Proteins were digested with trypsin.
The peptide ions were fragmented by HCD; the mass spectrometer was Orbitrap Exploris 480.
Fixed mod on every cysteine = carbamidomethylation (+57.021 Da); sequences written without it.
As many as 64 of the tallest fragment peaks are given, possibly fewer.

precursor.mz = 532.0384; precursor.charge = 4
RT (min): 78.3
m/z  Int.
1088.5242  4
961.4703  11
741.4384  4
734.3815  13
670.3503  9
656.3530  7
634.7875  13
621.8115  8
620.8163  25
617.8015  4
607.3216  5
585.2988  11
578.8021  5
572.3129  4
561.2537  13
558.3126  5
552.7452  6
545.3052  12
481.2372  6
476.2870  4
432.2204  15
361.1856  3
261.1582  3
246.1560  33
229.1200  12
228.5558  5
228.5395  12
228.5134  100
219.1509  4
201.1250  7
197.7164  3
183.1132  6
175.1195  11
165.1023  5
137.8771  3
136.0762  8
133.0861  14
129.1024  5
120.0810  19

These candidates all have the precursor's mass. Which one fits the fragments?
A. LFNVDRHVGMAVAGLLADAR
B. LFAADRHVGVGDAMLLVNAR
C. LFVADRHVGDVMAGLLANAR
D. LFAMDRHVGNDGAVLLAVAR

Chosen: A (LFNVDRHVGMAVAGLLADAR).

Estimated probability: 99%
Assignments:
120.0810 F immonium
175.1195 y1
246.1560 y2
261.1582 b2
361.1856 y3
432.2204 y4
545.3052 y5
585.2988 b10^2
620.8163 b11^2
670.3503 b12^2
734.3815 b14^2